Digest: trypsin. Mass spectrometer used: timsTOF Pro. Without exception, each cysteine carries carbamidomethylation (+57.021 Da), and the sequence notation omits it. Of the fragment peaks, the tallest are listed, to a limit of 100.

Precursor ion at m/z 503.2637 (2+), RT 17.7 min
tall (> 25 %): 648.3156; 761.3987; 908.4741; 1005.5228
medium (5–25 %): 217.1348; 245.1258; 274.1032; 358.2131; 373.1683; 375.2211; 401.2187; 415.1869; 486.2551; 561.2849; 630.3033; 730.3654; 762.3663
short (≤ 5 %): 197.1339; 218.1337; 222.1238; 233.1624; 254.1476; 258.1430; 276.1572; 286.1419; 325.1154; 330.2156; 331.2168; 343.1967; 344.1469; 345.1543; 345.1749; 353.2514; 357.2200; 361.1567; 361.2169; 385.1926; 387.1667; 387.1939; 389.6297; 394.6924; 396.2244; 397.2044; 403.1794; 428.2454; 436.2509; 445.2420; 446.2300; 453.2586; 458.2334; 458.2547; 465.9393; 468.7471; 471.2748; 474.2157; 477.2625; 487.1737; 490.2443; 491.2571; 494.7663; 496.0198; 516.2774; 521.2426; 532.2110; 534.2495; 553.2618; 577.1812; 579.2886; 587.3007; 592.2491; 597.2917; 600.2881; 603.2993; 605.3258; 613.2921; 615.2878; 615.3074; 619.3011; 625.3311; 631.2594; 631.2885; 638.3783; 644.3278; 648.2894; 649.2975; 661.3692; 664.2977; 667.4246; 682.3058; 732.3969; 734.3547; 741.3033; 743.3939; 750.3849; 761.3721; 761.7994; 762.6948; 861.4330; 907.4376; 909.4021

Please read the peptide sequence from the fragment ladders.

For the precursor at m/z 503.2637 in charge state 2+, the neutral mass is 1004.513 Da.

y series from the C-terminal end, starting value H2O + H+ (19.018):
y2 276.1572: +257.1394 = a gap consistent with E + K, or R + T
y3 375.2211: +99.0639 = V
y4 490.2443: +115.0232 = D
y5 561.2849: +71.0406 = A
y6 648.3156: +87.0307 = S
y7 761.3987: +113.0831 = L/I
y8 908.4741: +147.0754 = F
Taking the last y ion from MH+ leaves 97.05 = P

Series: b; read from: N-terminus; start: a proton (1.007):
b2 245.1258: +244.1185 = a gap consistent with F + P, or L/I + M
b3 358.2131: +113.0873 = L/I
b4 445.2420: +87.0289 = S
b5 516.2774: +71.0354 = A
b7 730.3654: +214.0880 = a gap consistent with D + V
MH+ - H2O - last b ion: 257.14 = a gap consistent with E + K, or R + T

What the steps support is PFLSADV<257.1394>; they leave the rest open. Leu and Ile weigh the same, so both are written L.

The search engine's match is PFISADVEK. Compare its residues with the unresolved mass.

EK weighs 257.138, for the gap of 257.1394.
The whole peptide comes to 1004.518 Da, against 1004.513 measured.

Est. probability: 99%
Annotation:
a2	217.1348
b2	245.1258
y2-H2O	258.1430
internal-SAD	274.1032
y2	276.1572
a3	330.2156
b3	358.2131
internal-SADV	373.1683
y3	375.2211
b4	445.2420
y8-NH3++	446.2300
y4	490.2443
b5	516.2774
y5	561.2849
b6-H2O	613.2921
y6-H2O	630.3033
y6-NH3	631.2885
y6	648.3156
b7	730.3654
y7-H2O	743.3939
y7	761.3987
y8	908.4741
precursor	1005.5228